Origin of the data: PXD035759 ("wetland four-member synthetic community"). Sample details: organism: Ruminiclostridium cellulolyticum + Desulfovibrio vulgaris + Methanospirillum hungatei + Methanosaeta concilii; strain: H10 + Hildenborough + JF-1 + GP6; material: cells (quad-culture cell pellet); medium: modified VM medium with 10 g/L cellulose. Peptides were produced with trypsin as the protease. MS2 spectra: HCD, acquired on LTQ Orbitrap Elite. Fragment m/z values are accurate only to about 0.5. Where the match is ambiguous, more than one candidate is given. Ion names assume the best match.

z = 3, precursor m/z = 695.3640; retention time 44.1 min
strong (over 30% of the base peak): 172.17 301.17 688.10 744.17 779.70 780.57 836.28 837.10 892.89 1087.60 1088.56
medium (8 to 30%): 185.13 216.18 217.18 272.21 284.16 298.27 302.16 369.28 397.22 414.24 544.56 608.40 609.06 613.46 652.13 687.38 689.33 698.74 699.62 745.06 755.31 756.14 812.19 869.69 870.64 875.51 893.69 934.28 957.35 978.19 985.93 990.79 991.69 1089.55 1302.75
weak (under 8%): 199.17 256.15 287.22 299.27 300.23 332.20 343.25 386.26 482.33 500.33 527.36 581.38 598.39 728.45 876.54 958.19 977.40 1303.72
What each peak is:
272.21: y2 +PR
386.26: y3 +N
500.33: y4 +N
613.46: y5 +L
728.45: y6 +D
875.51: y7 +F
1087.60: y9 +PD
544.56: y9^2+
608.40: y10^2+ +K
1302.75: y11 +S
652.13: y11^2+
687.38: y12^2+ +A
744.17: y13^2+ +L
779.70: y14^2+ +A
836.28: y15^2+ +L
892.89: y16^2+ +I
957.35: y17^2+ +E
985.93: y18^2+ +G
172.17: b2 +NG
301.17: b3 +E
414.24: b4 +I
527.36: b5 +L
598.39: b6 +A
869.69: b9 +LAS
369.28: y3-NH3
482.33: y4-H2O
284.16: b3-NH3
397.22: b4-NH3
581.38: b6-NH3
870.64: b9 isotope
876.54: y7 isotope
1088.56: y9 isotope
1303.72: y11 isotope
Call: NGEILALASKPDFDLNNPR (very strong)
Monoisotopic mass: 2083.0698 Da
Mass error: +0.2 ppm
Protein: Penicillin-binding protein transpeptidase (Ccel_0478, B8I6G8)
Location: 261-279
Protein's organism: Ruminiclostridium cellulolyticum
Neutral mass: 2083.070 Da
Order taken from the database: P11-D12, P18-R19